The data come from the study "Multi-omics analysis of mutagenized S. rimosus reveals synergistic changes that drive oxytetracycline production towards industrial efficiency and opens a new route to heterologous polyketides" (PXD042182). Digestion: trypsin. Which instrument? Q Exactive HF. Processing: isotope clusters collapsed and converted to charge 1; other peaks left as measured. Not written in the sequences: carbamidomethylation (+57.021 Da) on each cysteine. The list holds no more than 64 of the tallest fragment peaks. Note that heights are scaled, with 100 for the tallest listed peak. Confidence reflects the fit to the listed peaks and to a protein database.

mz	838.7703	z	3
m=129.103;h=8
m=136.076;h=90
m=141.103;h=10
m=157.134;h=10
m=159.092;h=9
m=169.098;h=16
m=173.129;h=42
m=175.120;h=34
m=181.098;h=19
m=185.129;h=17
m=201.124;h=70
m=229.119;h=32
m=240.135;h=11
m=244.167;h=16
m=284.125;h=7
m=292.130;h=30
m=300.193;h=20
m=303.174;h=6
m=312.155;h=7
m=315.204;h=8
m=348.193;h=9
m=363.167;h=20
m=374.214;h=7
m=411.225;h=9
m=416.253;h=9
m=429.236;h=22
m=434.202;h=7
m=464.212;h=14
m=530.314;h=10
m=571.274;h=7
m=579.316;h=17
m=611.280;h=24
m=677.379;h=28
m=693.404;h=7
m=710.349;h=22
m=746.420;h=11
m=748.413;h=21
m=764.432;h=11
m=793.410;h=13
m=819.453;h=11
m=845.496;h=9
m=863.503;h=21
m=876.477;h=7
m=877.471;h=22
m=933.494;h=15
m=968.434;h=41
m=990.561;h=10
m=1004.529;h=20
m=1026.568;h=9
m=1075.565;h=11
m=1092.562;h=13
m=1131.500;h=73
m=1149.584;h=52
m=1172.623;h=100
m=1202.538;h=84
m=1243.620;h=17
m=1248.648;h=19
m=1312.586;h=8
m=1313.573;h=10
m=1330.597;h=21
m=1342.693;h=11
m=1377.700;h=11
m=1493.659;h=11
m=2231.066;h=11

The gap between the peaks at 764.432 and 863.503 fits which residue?
The step is 99.071; valine (V) has residue mass 99.068 and matches it.

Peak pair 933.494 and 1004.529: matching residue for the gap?
The residue mass of alanine (A) is 71.037, which matches the gap of 71.035.

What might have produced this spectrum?
EVLLHTAVYCGVPAANAAFGVAQR, probability 0.99

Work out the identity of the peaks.
1172.623 y12; 136.076 immonium Y; 201.124 a2; 175.120 y1; 229.119 b2; 677.379 y6; 748.413 y7; 863.503 b8; 1004.529 y10; 1243.620 b11; 169.098 int. PA; 933.494 y9; 764.432 b7; 1342.693 b12; 746.420 b7-H2O; 240.135 int. PAA; 1075.565 y11; 819.453 y8; 141.103 int. PA-CO; 530.314 y5; 845.496 b8-H2O; 1026.568 b9; 693.404 b6; 374.214 y3; 303.174 y2

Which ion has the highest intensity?
m/z 1172.623 is due to y12, that is, the last 12 residues (PAANAAFGVAQR), charge 1+.

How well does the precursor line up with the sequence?
Theory gives m/z 838.7689; the error is then +1.7 ppm.

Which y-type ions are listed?
y1, y2, y3, y5, y6, y7, y8, y9, y10, y11 and y12.